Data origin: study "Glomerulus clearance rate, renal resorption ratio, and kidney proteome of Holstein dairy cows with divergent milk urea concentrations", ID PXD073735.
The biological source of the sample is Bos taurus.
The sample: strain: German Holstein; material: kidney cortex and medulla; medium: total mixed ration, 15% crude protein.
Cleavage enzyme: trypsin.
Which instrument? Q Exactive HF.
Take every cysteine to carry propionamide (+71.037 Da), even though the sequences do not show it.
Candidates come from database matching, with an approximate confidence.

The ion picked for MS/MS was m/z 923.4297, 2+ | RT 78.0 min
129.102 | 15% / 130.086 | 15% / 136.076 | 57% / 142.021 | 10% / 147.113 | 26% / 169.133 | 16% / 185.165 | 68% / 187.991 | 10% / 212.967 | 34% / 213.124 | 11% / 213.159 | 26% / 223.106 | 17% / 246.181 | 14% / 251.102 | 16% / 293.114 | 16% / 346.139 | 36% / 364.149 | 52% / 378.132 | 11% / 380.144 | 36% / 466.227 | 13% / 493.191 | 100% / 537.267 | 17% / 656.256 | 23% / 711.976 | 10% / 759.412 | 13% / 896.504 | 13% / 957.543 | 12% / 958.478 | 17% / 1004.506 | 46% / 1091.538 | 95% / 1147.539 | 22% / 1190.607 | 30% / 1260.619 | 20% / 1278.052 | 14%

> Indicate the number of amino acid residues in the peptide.
16 residues long.

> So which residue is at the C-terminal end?
K = lysine.

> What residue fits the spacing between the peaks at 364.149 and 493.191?
The residue mass of glutamate (E) is 129.043, which matches the gap of 129.042.

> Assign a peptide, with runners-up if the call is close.
1. (+42.01)-ASYEYVSPEQLAGFDK: very strong

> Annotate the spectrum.
y1 147.113; y4 466.227; y5 537.267; y9 1004.506; y10 1091.538; y11 1190.607; b3 364.149; b4 493.191; b5 656.256; y1-H2O 129.102; y1-NH3 130.086; b3-H2O 346.139; int. SY-CO 223.106; int. SY 251.102; int. YE 293.114; int. SYE 380.144; Y immonium 136.076

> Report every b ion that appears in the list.
b3, b4 and b5.

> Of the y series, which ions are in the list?
y1, y4, y5, y9, y10 and y11.

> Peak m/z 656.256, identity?
At m/z 656.256 the ion is b5, which denotes the first 5 residues (ASYEY), charge 1+.

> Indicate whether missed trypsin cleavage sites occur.
Missed sites: 0.